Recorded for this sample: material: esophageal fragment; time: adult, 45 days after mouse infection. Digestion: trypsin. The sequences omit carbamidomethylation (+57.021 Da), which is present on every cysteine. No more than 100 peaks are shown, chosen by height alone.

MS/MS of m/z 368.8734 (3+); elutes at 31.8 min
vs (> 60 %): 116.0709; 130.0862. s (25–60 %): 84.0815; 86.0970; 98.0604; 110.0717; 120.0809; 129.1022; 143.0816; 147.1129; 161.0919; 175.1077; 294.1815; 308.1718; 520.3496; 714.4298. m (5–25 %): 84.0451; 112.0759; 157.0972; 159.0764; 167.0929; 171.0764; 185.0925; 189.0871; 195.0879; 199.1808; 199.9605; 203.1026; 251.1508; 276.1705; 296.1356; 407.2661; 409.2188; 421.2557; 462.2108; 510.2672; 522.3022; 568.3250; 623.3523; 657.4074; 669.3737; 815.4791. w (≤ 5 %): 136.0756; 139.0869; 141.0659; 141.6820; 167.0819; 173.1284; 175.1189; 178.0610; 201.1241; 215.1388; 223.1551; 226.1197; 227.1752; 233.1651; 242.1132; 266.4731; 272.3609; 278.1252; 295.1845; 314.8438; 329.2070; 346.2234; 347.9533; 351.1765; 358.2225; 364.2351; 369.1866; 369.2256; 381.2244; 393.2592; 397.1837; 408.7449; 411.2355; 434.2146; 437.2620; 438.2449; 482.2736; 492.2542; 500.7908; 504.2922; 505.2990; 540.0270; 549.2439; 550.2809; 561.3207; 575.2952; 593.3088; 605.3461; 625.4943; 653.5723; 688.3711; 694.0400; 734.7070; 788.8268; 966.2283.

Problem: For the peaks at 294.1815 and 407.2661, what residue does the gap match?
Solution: The separation is 113.0846, consistent with leucine or isoleucine (L/I) at residue mass 113.0841.

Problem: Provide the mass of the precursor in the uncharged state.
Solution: 1103.598 Da, i.e. (m/z − 1.00728) × 3.

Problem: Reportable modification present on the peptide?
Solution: No, nothing to report.

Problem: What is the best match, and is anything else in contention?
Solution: STTTGHLIFK (0.99)

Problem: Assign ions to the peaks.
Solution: immonium K-NH3 (84.0815), immonium L/I (86.0970), immonium H (110.0717), immonium F (120.0809), y1-H2O+ (129.1022), y1-NH3+ (130.0862), internal TG-H2O (141.0659), y1+ (147.1129), internal TG (159.0764), a2+ (161.0919), internal GH-CO (167.0929), b2-H2O+ (171.0764), internal TT-CO (175.1077), internal TT-H2O (185.0925), b2+ (189.0871), internal GH (195.0879), internal LI-CO (199.1808), internal TT (203.1026), internal HL-CO (223.1551), internal LI (227.1752), internal HL (251.1508), y2-H2O+ (276.1705), internal TGH-H2O (278.1252), y2+ (294.1815), y2+ iso1 (295.1845), internal TGH (296.1356), internal GHL (308.1718), y5++ (329.2070), internal HLI (364.2351), internal TTGH (397.1837), y3+ (407.2661), internal TGHL (409.2188), internal GHLI (421.2557), y4+ (520.3496), y5+ (657.4074), y6+ (714.4298), y7+ (815.4791)

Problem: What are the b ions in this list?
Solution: b2.